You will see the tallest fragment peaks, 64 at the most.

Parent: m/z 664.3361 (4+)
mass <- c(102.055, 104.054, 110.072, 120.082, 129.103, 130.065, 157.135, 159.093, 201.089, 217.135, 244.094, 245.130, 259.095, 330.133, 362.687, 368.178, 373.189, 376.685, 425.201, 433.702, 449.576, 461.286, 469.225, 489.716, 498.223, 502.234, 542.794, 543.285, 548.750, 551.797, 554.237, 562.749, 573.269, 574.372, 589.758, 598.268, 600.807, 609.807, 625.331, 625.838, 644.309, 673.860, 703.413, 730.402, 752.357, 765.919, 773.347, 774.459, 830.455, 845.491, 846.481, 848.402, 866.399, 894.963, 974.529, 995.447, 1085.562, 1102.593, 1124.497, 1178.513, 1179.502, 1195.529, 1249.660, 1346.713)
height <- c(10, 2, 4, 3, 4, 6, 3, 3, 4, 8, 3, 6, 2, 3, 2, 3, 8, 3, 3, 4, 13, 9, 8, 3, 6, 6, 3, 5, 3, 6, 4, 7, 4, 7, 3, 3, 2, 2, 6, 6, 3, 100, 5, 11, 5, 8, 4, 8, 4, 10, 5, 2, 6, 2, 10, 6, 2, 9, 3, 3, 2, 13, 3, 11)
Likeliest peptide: MVHTPWNEEAIPFQEAAEIGTRK (confident, 99%)
Calculated mass: 2653.2959 Da
Precursor error: +7.3 ppm
Intensity explained: 92%
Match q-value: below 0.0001
Protein match: Stage IV sporulation protein A (DEACI_2607, A0A8S0Y3G1)
Stretches of unproven order: M1-H3, P5-W6, G20-K23
Annotation: 461.286 = y4 | 574.372 = y5 | 703.413 = y6 | 774.459 = y7 | 845.491 = y8 | 974.529 = y9 | 1102.593 = y10 | 551.797 = y10++ | 1249.660 = y11 | 625.331 = y11++ | 1346.713 = y12 | 673.860 = y12++ | 449.576 = y12+++ | 730.402 = y13++ | 765.919 = y14++ | 830.455 = y15++ | 894.963 = y16++ | 368.178 = b3 | 469.225 = b4 | 752.357 = b6 | 376.685 = b6++ | 866.399 = b7 | 433.702 = b7++ | 995.447 = b8 | 498.223 = b8++ | 1124.497 = b9 | 562.749 = b9++ | 1195.529 = b10 | 598.268 = b10++ | 129.103 = y1-H2O | 1085.562 = y10-NH3 | 542.794 = y10-H2O++ | 543.285 = y10-NH3++ | 848.402 = b7-H2O | 489.716 = b8-NH3++ | 554.237 = b9-NH3++ | 1178.513 = b10-NH3 | 589.758 = b10-NH3++ | 201.089 = int. EA | 217.135 = int. PF-CO | 244.094 = int. NE | 245.130 = int. PF | 259.095 = int. EE | 330.133 = int. EEA | 373.189 = int. PFQ | 502.234 = int. PFQE | 573.269 = int. PFQEA | 644.309 = int. PFQEAA | 102.055 = imm(E) | 104.054 = imm(M) | 110.072 = imm(H) | 120.082 = imm(F) | 159.093 = imm(W) | 625.838 = y11++ M+1

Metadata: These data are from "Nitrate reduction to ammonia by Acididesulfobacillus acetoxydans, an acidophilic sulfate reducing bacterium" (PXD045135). The origin of the sample is Acididesulfobacillus acetoxydans. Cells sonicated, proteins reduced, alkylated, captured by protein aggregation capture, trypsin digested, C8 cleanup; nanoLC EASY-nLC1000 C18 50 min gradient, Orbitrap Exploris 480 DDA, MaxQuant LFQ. Sample conditions: strain: DSM 29876; material: cells; medium: anoxic basal medium with glycerol and yeast extract; time: mid-exponential phase; treatment: nitrate as electron acceptor (20 mM nitrate). The proteins had been digested by trypsin. Fragment spectra were generated by HCD and measured on Orbitrap Exploris 480.